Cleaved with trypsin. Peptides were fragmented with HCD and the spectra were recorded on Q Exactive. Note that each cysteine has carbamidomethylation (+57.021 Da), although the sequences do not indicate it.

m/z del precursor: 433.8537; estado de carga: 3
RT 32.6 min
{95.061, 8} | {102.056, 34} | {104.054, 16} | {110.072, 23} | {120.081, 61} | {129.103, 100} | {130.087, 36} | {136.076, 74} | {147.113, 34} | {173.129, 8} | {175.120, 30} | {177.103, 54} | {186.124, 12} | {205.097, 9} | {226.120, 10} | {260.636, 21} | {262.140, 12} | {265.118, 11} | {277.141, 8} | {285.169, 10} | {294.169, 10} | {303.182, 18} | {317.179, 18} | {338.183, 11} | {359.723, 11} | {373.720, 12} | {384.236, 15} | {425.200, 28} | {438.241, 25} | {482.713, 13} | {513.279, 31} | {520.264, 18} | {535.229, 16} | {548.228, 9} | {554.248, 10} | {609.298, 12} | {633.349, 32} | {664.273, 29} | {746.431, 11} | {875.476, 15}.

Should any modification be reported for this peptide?
Yes, as follows: deamidation on Q7.

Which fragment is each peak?
y1 +R at 175.120, y4 +ACE at 535.229, y5 +Q(+0.98) at 664.273, y7^2 +GK at 425.200, y8^2 +D at 482.713, y9^2 +M at 548.228, b2 +GF at 205.097, a2 at 177.103, imm. E at 102.056, imm. M at 104.054, imm. F at 120.081

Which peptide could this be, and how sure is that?
GFMDGKQ(+0.98)ACER
ID confidence: 99%

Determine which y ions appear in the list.
y1, y4, y5, y7, y8 and y9.